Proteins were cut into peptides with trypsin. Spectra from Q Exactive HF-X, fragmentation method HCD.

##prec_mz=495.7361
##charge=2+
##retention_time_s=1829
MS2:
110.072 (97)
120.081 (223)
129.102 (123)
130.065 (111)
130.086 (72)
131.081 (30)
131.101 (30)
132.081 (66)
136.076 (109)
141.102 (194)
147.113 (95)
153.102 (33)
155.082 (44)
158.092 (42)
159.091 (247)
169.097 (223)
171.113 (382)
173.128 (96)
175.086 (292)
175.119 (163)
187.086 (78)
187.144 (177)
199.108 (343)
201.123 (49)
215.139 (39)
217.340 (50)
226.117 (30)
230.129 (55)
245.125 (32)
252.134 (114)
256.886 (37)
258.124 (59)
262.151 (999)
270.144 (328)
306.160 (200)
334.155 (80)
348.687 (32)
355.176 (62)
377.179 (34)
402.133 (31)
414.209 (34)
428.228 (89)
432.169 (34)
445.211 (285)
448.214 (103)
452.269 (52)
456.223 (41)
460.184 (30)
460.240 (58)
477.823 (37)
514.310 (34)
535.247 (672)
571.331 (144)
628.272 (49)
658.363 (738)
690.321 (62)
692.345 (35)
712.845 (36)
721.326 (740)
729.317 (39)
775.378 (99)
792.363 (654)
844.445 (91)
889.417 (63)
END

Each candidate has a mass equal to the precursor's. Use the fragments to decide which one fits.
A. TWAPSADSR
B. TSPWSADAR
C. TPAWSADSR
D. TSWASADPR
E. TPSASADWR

Option: C; peptide: TPAWSADSR.

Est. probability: 0.99
Peak annotations: 141.102: PA-CO internal, 158.092: y1-NH3, 159.091: Imm-W, 169.097: PA internal, 171.113: a2, 175.119: y1, 199.108: b2, 230.129: AW-CO internal, 245.125: y2-NH3, 252.134: b3-H2O, 258.124: AW internal, 262.151: y2, 270.144: b3, 355.176: PAW internal, 377.179: y3, 428.228: a4, 445.211: y8²⁺, 448.214: y4, 456.223: b4, 460.184: WSAD internal, 535.247: y5, 628.272: PAWSAD internal, 721.326: y6, 729.317: b7, 792.363: y7, 889.417: y8